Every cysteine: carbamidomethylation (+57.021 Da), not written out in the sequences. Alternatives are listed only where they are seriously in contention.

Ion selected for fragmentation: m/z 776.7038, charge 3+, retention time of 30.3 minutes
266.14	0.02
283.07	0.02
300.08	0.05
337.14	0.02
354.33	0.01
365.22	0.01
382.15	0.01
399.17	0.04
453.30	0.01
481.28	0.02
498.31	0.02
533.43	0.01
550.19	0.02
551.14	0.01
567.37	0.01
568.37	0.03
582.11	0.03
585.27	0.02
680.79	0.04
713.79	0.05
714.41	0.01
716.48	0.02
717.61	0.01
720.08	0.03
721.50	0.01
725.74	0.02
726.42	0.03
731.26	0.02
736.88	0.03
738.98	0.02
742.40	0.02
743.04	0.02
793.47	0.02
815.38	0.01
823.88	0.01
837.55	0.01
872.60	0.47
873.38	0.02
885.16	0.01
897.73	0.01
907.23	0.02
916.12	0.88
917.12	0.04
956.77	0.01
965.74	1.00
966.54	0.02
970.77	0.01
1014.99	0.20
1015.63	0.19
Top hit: NGQVVSPQSAPACAENKNDVSR (prob. 0.90)
Modified residues: only the fixed ones
Monoisotopic mass: 2327.0924 Da
Bonds covered: 5 of 21
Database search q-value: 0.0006
Observed mass: 2327.090 Da
Explained peaks: 965.74 -> y18++, 916.12 -> y17++, 872.60 -> y16++, 1014.99 -> y19++, 300.08 -> b3, 680.79 -> y12++, 399.17 -> b4, 582.11 -> y16+++, 568.37 -> b6-NH3, 793.47 -> b8-NH3

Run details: Species in the dataset: Mus musculus and Rattus norvegicus. Proteolysis: trypsin. For these spectra the fragmentation method was CID. The fragment scans are low resolution (about ±0.5 m/z).